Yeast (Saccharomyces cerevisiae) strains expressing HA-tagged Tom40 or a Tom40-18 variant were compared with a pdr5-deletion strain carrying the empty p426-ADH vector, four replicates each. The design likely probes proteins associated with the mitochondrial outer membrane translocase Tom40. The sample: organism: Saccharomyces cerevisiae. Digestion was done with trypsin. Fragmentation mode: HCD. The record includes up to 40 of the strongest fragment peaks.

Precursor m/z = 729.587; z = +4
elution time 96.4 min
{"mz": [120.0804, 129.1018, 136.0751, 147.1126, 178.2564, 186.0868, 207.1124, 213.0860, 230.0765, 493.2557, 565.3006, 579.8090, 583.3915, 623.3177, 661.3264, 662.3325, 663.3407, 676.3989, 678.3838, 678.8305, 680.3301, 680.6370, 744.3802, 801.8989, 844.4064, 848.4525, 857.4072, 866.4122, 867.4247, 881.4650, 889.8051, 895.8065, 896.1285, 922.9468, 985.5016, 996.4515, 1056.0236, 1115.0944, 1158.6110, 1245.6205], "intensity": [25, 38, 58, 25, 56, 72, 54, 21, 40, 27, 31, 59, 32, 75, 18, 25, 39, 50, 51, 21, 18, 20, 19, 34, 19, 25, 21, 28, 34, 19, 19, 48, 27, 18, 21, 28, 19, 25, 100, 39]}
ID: NDEEYKEYLEDIEPYHGDPVGYLK, 0.90
Chemical formula: C132H187N29O46
Monoisotopic mass: 2914.3185 Da
Intensity explained: 38%
Backbone bonds with an ion: 10 of 23
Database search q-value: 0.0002
Measured neutral mass: 2914.319 Da
Identified fragments:
129.1018 → y1-H2O
136.0751 → immonium Y
147.1126 → y1
230.0765 → b2
493.2557 → y9^2+
623.3177 → y11^2+
676.3989 → y6
678.8305 → y12-H2O^2+
744.3802 → y13^2+
801.8989 → y14^2+
848.4525 → y8
857.4072 → y15-H2O^2+
866.4122 → y15^2+
922.9468 → y16^2+
985.5016 → y9
1245.6205 → y11